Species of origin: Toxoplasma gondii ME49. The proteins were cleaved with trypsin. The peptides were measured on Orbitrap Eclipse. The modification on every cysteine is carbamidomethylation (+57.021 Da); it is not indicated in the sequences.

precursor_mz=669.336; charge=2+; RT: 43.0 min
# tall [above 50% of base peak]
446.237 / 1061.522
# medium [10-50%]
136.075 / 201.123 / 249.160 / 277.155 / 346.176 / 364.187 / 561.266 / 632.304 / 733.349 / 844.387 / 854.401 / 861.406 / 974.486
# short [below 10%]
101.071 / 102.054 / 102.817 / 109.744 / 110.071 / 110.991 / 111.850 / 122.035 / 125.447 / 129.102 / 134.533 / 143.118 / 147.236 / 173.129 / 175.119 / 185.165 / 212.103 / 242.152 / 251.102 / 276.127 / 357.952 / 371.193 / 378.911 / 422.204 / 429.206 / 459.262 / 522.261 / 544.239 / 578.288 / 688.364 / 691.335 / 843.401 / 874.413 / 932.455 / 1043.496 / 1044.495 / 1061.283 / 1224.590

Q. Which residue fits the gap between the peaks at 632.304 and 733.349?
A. Measured gap 101.045 versus residue mass 101.048: a match to threonine (T).

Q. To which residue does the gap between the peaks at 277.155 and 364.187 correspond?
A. The observed gap, 87.032, agrees with the residue mass of serine (S), 87.032.

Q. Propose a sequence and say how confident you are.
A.
1. LYSLQTADPSSR | confident, 99%

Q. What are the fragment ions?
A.
imm(Q): 101.07
imm(Y): 136.08
int SL-CO: 173.13
y1: 175.12
int SL: 201.12
int LQ: 242.15
a2: 249.16
int YS: 251.10
b2: 277.16
b3-H2O: 346.18
b3: 364.19
y8-H2O++: 422.20
y4-NH3: 429.21
y4: 446.24
b4-H2O: 459.26
y10-H2O++: 522.26
y5-NH3: 544.24
y5: 561.27
y6: 632.30
b6-H2O: 688.36
y7: 733.35
y8-H2O: 843.40
y8-NH3: 844.39
y8: 861.41
y9: 974.49
y10-NH3: 1044.50
y10: 1061.52
y11: 1224.59

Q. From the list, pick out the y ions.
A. y1, y4, y5, y6, y7, y8, y9, y10 and y11.